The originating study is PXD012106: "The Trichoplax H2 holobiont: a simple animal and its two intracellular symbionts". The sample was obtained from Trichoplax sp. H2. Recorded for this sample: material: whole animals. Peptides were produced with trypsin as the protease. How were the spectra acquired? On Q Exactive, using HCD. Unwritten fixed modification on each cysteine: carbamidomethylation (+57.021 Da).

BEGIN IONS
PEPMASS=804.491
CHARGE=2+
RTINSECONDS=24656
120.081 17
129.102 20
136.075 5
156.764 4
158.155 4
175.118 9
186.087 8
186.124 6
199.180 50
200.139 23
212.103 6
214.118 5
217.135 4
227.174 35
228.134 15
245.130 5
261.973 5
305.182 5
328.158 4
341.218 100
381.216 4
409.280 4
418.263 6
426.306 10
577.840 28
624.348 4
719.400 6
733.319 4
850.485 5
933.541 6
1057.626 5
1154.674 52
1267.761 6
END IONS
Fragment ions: 305.182 y3, 418.263 y4, 1057.626 y10, 1154.674 y11, 577.840 y11^2, 1267.761 y12, 227.174 b2, 341.218 b3, 129.102 y1-H2O, 186.124 y2-H2O, 719.400 b7-NH3, 199.180 a2, 186.087 NA internal, 200.139 IN-CO internal, 212.103 PN internal, 228.134 IN internal
Possible peptides:
* LINLPNALDLLLTGK (confidence 90%)
Mods: none
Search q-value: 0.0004
Order taken from the database: N6-L11, T13-K15